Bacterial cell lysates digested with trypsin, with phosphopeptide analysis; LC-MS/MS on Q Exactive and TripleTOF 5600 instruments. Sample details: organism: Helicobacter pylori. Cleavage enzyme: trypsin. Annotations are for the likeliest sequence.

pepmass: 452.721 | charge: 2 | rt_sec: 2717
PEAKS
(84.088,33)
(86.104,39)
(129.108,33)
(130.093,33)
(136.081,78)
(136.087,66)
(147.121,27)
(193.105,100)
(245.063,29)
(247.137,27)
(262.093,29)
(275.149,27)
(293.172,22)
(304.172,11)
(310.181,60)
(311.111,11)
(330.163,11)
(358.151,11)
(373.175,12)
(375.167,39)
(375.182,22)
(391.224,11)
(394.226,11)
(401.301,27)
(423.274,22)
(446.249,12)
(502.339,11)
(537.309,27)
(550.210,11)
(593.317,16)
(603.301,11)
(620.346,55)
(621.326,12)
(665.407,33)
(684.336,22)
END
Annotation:
ion	m/z
y2	310.181
y4	537.309
y5	684.336
Proposed peptide: GYM(+15.99)NLYK (prob. 90%)
PTMs: oxidation on M3 | Molecular formula: C41H61N9O12S | Monoisotopic mass: 903.4160 Da | Intensity explained: 11% | Bonds covered: 3 of 6 | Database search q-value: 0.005 | Residues whose order the peaks leave open: G1-Y2, N4-L5, Y6-K7